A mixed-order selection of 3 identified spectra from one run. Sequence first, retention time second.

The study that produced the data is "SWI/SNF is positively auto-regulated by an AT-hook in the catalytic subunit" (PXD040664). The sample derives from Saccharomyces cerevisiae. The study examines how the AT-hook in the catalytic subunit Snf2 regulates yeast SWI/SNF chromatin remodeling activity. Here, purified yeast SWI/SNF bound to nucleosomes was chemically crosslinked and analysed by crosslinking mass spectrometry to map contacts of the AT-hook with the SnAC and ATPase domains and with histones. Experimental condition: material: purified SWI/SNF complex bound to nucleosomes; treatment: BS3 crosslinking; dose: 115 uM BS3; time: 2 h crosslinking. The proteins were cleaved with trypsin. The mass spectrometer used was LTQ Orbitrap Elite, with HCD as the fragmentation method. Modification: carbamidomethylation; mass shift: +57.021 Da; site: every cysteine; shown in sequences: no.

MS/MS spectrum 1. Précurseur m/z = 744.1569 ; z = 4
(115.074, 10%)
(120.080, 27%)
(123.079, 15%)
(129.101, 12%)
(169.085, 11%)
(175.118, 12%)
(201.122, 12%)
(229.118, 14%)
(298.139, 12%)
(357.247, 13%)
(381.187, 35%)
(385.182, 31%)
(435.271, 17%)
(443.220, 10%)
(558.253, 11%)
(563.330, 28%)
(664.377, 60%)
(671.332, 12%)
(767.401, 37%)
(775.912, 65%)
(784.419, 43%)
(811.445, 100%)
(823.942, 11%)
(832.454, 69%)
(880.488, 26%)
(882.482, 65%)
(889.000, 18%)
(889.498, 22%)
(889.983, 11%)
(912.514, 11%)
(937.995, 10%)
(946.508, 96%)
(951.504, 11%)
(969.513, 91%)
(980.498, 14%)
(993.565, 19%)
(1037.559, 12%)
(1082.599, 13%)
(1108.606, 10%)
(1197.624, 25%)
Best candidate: DNKAELIKPIQNGEIIDISAFTQFLR
Conf.: 99%
Alternative assignments: none close
Peak annotations:
(115.074, 10%) = ?
(120.080, 27%) = immonium F
(123.079, 15%) = ?
(129.101, 12%) = ?
(169.085, 11%) = ?
(175.118, 12%) = y1
(201.122, 12%) = int IS
(229.118, 14%) = int ID
(298.139, 12%) = ?
(357.247, 13%) = ?
(381.187, 35%) = ?
(385.182, 31%) = ?
(435.271, 17%) = y3
(443.220, 10%) = ?
(558.253, 11%) = b5
(563.330, 28%) = y4
(664.377, 60%) = y5
(671.332, 12%) = b6
(767.401, 37%) = ?
(775.912, 65%) = b14²⁺
(784.419, 43%) = b7
(811.445, 100%) = y6
(823.942, 11%) = b15-NH3²⁺
(832.454, 69%) = b15²⁺
(880.488, 26%) = b16-NH3²⁺
(882.482, 65%) = y7
(889.000, 18%) = b16²⁺
(889.498, 22%) = b16²⁺+i
(889.983, 11%) = ?
(912.514, 11%) = b8
(937.995, 10%) = b17-NH3²⁺
(946.508, 96%) = b17²⁺
(951.504, 11%) = y8-H2O
(969.513, 91%) = y8
(980.498, 14%) = ?
(993.565, 19%) = ?
(1037.559, 12%) = b19-H2O²⁺
(1082.599, 13%) = y9
(1108.606, 10%) = ?
(1197.624, 25%) = y10
Retention time: 74.9 min

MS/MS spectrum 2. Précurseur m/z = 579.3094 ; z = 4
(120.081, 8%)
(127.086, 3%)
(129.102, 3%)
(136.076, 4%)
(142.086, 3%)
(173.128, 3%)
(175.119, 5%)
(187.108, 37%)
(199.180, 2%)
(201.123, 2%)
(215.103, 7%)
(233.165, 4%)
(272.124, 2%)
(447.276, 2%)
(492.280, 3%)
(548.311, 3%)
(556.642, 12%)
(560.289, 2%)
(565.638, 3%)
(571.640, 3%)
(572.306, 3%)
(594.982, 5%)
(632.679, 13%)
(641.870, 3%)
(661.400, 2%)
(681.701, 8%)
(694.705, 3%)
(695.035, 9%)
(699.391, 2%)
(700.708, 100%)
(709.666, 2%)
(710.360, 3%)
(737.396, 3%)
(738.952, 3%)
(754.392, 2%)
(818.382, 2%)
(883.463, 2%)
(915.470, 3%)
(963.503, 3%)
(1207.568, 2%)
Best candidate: DVGFLDNRDFIENVHLVRR
Conf.: 99%
Alternative assignments: none close
Peak annotations:
(120.081, 8%) = immonium F
(127.086, 3%) = ?
(129.102, 3%) = ?
(136.076, 4%) = ?
(142.086, 3%) = ?
(173.128, 3%) = ?
(175.119, 5%) = y1
(187.108, 37%) = a2
(199.180, 2%) = ?
(201.123, 2%) = ?
(215.103, 7%) = b2
(233.165, 4%) = ?
(272.124, 2%) = b3
(447.276, 2%) = y7²⁺
(492.280, 3%) = ?
(548.311, 3%) = ?
(556.642, 12%) = y13³⁺
(560.289, 2%) = ?
(565.638, 3%) = ?
(571.640, 3%) = ?
(572.306, 3%) = ?
(594.982, 5%) = y14³⁺
(632.679, 13%) = y15³⁺
(641.870, 3%) = y10²⁺
(661.400, 2%) = ?
(681.701, 8%) = y16³⁺
(694.705, 3%) = ?
(695.035, 9%) = ?
(699.391, 2%) = y11²⁺
(700.708, 100%) = y17³⁺
(709.666, 2%) = ?
(710.360, 3%) = ?
(737.396, 3%) = ?
(738.952, 3%) = ?
(754.392, 2%) = ?
(818.382, 2%) = ?
(883.463, 2%) = y14-NH3²⁺
(915.470, 3%) = ?
(963.503, 3%) = ?
(1207.568, 2%) = ?
Retention time: 52.8 min

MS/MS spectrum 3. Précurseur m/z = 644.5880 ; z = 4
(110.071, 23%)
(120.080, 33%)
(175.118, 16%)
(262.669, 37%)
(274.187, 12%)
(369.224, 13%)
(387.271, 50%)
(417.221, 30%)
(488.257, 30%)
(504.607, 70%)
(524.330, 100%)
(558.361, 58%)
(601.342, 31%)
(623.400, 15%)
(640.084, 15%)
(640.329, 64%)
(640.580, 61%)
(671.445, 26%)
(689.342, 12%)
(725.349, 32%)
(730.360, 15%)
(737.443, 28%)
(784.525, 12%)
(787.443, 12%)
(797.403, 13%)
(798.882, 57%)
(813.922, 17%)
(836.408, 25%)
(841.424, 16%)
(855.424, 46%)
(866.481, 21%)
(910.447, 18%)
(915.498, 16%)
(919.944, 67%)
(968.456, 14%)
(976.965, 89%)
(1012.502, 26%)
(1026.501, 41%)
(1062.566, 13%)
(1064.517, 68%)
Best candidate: NFRDVGFLDNRDFIENVHLVR
Conf.: 99%
Alternative assignments: none close
Peak annotations:
(110.071, 23%) = immonium H
(120.080, 33%) = immonium F
(175.118, 16%) = y1
(262.669, 37%) = y4²⁺
(274.187, 12%) = y2
(369.224, 13%) = y6²⁺
(387.271, 50%) = y3
(417.221, 30%) = ?
(488.257, 30%) = ?
(504.607, 70%) = y12³⁺
(524.330, 100%) = y4
(558.361, 58%) = ?
(601.342, 31%) = ?
(623.400, 15%) = y5
(640.084, 15%) = p-H2O⁴⁺
(640.329, 64%) = p-NH3⁴⁺
(640.580, 61%) = p-NH3⁴⁺+i
(671.445, 26%) = ?
(689.342, 12%) = b6
(725.349, 32%) = b12²⁺
(730.360, 15%) = b18³⁺
(737.443, 28%) = y6
(784.525, 12%) = ?
(787.443, 12%) = ?
(797.403, 13%) = ?
(798.882, 57%) = b13²⁺
(813.922, 17%) = y13²⁺
(836.408, 25%) = b7
(841.424, 16%) = ?
(855.424, 46%) = b14²⁺
(866.481, 21%) = y7
(910.447, 18%) = ?
(915.498, 16%) = ?
(919.944, 67%) = b15²⁺
(968.456, 14%) = b16-NH3²⁺
(976.965, 89%) = b16²⁺
(1012.502, 26%) = ?
(1026.501, 41%) = b17²⁺
(1062.566, 13%) = ?
(1064.517, 68%) = b9
Retention time: 55.6 min